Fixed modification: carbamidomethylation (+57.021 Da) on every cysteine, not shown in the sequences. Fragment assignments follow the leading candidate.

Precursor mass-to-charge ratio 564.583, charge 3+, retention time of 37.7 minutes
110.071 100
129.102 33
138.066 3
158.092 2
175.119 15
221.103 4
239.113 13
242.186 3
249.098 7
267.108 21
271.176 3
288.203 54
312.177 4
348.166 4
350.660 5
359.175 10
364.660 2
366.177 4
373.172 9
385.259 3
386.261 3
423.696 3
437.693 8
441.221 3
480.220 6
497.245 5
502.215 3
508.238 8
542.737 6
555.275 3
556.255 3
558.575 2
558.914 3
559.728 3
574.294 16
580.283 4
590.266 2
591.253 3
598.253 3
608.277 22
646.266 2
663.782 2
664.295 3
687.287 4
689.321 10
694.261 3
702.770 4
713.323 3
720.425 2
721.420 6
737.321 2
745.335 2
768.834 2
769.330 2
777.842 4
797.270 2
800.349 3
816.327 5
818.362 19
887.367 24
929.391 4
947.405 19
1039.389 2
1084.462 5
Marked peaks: [(175.119, "y1 +R"), (288.203, "y2 +L"), (574.294, "y5 +GND"), (689.321, "y6 +D"), (818.362, "y7 +E"), (947.405, "y8 +E"), (1084.462, "y9 +H"), (542.737, "y9^2"), (663.782, "y11^2 +NQ"), (713.323, "y12^2 +V"), (777.842, "y13^2 +E"), (267.108, "b2 +HE"), (366.177, "b3 +V"), (480.220, "b4 +N"), (608.277, "b5 +Q"), (745.335, "b6 +H"), (373.172, "b6^2"), (437.693, "b7^2 +E"), (502.215, "b8^2 +E"), (559.728, "b9^2 +D"), (702.770, "b12^2 +GND"), (158.092, "y1-17"), (271.176, "y2-17"), (800.349, "y7-18"), (929.391, "y8-18"), (598.253, "y10-17^2"), (768.834, "y13-18^2"), (769.330, "y13-17^2"), (249.098, "b2-18"), (348.166, "b3-18"), (590.266, "b5-18"), (591.253, "b5-17"), (364.660, "b6-17^2"), (694.261, "b12-17^2"), (239.113, "a2"), (580.283, "a5"), (558.575, "parent-18^3"), (110.071, "immonium H"), (558.914, "parent-18^3 M+1")]
Assignment: HEVNQHEEDGNDLR (confident, 99%)
Modified residues: none | Molecular formula: C67H102N24O28 | Calculated mass: 1690.7295 Da | Explained intensity: 73% | Bond coverage: 11 of 13 | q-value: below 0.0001 | Residues the ladder does not order: G10-D12

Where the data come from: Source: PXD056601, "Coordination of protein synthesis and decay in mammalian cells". organism=Mus musculus. Cleavage enzyme: trypsin. Acquired on Orbitrap Exploris 480 with HCD.